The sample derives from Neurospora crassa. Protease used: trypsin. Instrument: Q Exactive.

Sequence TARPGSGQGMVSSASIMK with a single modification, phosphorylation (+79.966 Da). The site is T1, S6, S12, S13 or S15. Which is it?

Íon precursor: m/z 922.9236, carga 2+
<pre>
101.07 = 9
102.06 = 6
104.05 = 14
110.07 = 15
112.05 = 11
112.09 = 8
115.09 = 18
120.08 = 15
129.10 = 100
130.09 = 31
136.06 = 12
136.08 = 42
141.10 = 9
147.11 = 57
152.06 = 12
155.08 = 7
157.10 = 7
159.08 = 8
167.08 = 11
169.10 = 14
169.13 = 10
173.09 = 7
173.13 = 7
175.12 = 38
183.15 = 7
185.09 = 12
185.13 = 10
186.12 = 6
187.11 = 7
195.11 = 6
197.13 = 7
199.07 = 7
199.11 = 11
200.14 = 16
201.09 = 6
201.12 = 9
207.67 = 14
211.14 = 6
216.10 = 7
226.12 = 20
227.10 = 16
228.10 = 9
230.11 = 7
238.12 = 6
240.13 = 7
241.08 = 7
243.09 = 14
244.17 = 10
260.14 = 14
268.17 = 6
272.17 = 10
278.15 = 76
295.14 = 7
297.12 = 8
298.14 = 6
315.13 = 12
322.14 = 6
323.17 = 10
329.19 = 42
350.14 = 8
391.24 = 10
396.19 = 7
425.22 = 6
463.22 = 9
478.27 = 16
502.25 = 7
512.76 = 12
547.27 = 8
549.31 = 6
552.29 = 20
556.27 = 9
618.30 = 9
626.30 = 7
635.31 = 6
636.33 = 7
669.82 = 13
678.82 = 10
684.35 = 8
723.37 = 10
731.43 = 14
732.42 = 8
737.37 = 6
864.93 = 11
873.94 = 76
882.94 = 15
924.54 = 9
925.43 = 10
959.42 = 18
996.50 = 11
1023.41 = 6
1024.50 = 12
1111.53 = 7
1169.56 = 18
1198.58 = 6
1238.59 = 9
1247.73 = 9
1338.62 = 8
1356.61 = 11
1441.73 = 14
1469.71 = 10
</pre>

The modification is placed on S6, which gives TARPGS[+79.9663]GQGMVSSASIMK. The site that agrees with b2 at 173.09 and b3 at 329.19 is S6 and not T1. Compatible with y7 at 723.37 and b10 at 1023.41: S6. Not compatible: S12. Ion evidence (y6 at 636.33, y7 at 723.37 and b10 at 1023.41) fits S6, not S13.

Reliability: near certain, 99%
Peak assignments:
immonium Q: 101.07
immonium M: 104.05
immonium R-NH3: 112.09
y1-H2O: 129.10
y1-NH3: 130.09
y1: 147.11
b2-H2O: 155.08
b2: 173.09
y2-H2O: 260.14
y2: 278.15
b3: 329.19
y3: 391.24
b10-H3PO4++: 463.22
y4: 478.27
b11-H3PO4++: 512.76
y5: 549.31
b6-H3PO4: 552.29
b12-H3PO4++: 556.27
b14-H3PO4++: 635.31
y6: 636.33
b15-H3PO4++: 678.82
y7: 723.37
b8-H3PO4: 737.37
p-H3PO4++: 873.94
b10-H3PO4: 925.43
b10: 1023.41
b11-H3PO4: 1024.50
b12-H3PO4: 1111.53
b16-H3PO4: 1469.71